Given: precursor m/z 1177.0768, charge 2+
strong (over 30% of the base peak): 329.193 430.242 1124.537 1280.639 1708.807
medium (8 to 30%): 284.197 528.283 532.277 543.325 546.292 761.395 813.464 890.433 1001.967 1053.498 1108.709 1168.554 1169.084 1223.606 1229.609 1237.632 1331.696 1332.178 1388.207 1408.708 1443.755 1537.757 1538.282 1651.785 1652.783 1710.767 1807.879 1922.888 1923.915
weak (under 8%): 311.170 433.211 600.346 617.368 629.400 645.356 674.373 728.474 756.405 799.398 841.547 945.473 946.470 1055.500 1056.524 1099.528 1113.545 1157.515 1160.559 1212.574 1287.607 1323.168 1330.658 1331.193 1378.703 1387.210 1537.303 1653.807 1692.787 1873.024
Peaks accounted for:
284.197: b(3)
329.193: y(3)
430.242: y(4)
433.211: int(GIFD)
528.283: b(5)-H2O
543.325: y(5)
546.292: b(5)
617.368: a(6)
645.356: b(6)
674.373: y(6)
761.395: y(7)
799.398: b(8)-NH3
890.433: y(8)
945.473: b(9)
1053.498: y(9)
1055.500: b(10)-H2O
1124.537: y(10)
1168.554: parent-NH3 2+
1212.574: b(12)-NH3
1223.606: y(11)
1229.609: b(12)
1280.639: y(12)
1408.708: y(13)
1537.757: y(14)
1651.785: y(15)
1652.783: y(15) 13C
1708.807: y(16)
1807.879: y(17)
1922.888: y(18)
1923.915: b(18)
Ranked matches:
1. LGIFDVGNEQGVAYESMLTPGR [99%]
Modifications: none
Monoisotopic mass: 2352.1420 Da
Precursor mass error: -1.3 ppm
Share of listed intensity explained: 69%
Backbone bonds with an ion: 17 of 21
From protein: Helicase HerA central domain-containing protein (MXAN_4539, Q1D3R6)

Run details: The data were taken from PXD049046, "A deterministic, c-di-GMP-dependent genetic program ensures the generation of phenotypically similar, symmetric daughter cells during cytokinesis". Taxonomy: Myxococcus xanthus. Sample conditions: material: cells; treatment: biotin 100 µM and cephalexin 35 µg/ml; time: 4 h; medium: 1% CTT liquid medium; extract: streptavidin enrichment of biotinylated proteins, on-bead tryptic digest. Digestion of the proteins employed trypsin. Data were collected with HCD fragmentation on Orbitrap Exploris 480.